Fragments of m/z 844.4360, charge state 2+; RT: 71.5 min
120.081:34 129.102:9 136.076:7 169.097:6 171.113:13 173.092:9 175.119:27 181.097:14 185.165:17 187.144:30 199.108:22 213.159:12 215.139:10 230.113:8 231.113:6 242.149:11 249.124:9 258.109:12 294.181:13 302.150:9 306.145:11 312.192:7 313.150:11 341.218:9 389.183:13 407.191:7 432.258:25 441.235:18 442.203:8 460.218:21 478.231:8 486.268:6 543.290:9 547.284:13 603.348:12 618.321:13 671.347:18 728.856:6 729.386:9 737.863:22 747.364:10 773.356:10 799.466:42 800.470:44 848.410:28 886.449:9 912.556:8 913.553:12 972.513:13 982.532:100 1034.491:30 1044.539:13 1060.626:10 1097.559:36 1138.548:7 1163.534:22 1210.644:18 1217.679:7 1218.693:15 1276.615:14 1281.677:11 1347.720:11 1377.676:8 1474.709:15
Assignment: SAFTALDPTLGAGPVDR
Conf.: 0.99
Chemical formula: C74H118N20O25; Error: -0.1 ppm; Backbone bonds with an ion: 9 of 16; Source protein: Mixed type I polyketide synthase-peptide synthetase (MXAN_3933, Q1D5G0); Species: Myxococcus xanthus; Observed mass: 1686.857 Da; Residues whose order the peaks leave open: S1-F3, P8-L10, G11-A12, P14-D16
Assignments:
120.081 34 imm F
129.102 9 ?
136.076 7 ?
169.097 6 ?
171.113 13 ?
173.092 9 ?
175.119 27 y1
181.097 14 ?
185.165 17 ?
187.144 30 ?
199.108 22 ?
213.159 12 ?
215.139 10 ?
230.113 8 ?
231.113 6 ?
242.149 11 int LGA
249.124 9 ?
258.109 12 ?
294.181 13 ?
302.150 9 ?
306.145 11 b3
312.192 7 ?
313.150 11 ?
341.218 9 ?
389.183 13 b4-18
407.191 7 b4
432.258 25 ?
441.235 18 ?
442.203 8 ?
460.218 21 b5-18
478.231 8 b5
486.268 6 y4
543.290 9 y5
547.284 13 ?
603.348 12 ?
618.321 13 ?
671.347 18 y7
728.856 6 ?
729.386 9 ?
737.863 22 ?
747.364 10 ?
773.356 10 ?
799.466 42 ?
800.470 44 ?
848.410 28 ?
886.449 9 ?
912.556 8 ?
913.553 12 ?
972.513 13 ?
982.532 100 y10
1034.491 30 ?
1044.539 13 ?
1060.626 10 ?
1097.559 36 y11
1138.548 7 ?
1163.534 22 ?
1210.644 18 y12
1217.679 7 ?
1218.693 15 ?
1276.615 14 ?
1281.677 11 y13
1347.720 11 ?
1377.676 8 ?
1474.709 15 ?
Probably co-isolated: TLPTLEWTEADGTVR (2+), giving b2 = 215.139 | b3 = 312.192 | y4 = 432.258 | y5 = 547.284 | y6 = 618.321 | y7 = 747.364 | y8 = 848.410 | y9 = 1034.491 | y10 = 1163.534 | y11 = 1276.615 | y13 = 1474.709

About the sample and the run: The biological source of the sample is Myxococcus xanthus DK 1622. The study asks how PilY1 and four minor pilins contribute to type IVa pilus extension in Myxococcus xanthus. Label-free proteomics was used on whole-cell extracts of cells grown on CTT agar and on pull-downs of tagged PilY1.3 or PilW3 against tagged GFP controls, to find interaction partners within the pilus machine. Sample conditions: strain: DK1622 derivative. Peptides were generated by digestion with trypsin. Recorded on Q Exactive.